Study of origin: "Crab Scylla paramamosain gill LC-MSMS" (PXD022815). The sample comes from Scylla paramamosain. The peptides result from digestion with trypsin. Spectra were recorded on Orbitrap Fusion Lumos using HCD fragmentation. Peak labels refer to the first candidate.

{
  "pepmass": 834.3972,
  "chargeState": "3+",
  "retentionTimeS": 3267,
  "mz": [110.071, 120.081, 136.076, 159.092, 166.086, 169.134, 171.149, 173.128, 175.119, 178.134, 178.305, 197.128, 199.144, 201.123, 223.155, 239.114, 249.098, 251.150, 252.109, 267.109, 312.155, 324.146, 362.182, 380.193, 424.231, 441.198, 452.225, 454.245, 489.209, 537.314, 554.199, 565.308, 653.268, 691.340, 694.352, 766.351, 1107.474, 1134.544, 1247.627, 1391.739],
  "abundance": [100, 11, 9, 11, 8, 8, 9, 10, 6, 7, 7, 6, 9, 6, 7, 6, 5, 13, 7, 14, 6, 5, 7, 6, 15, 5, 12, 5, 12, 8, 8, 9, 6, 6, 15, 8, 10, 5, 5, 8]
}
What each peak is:
110.071 → imm H
694.352 → b6
424.231 → a4
267.109 → int. HE
251.150 → int. HL
452.225 → b4
489.209 → y4
120.081 → imm F
159.092 → imm W
173.128 → a2
565.308 → b5
166.086 → y1
554.199 → int. HWDD
169.134 → int. PV-CO
537.314 → a5
223.155 → int. HL-CO
362.182 → int. HLE-H2O
252.109 → int. NH
380.193 → int. HLE
201.123 → b2
312.155 → int. PVD
197.128 → int. PV
691.340 → int. PVDELH
239.114 → int. HE-CO
324.146 → int. HW
249.098 → int. HE-H2O
441.198 → int. EPVD
1247.627 → b11
1134.544 → b10
Ranked matches:
  LSNHLEPVDELHWDDVIHEGF - 90%
Molecular formula: C113H161N29O36; Monoisotopic mass: 2500.1659 Da; Backbone bonds with an ion: 8 of 20; Taxon: Scylla paramamosain; Neutral mass: 2500.170 Da; Peptide ends: one end was not made by the enzyme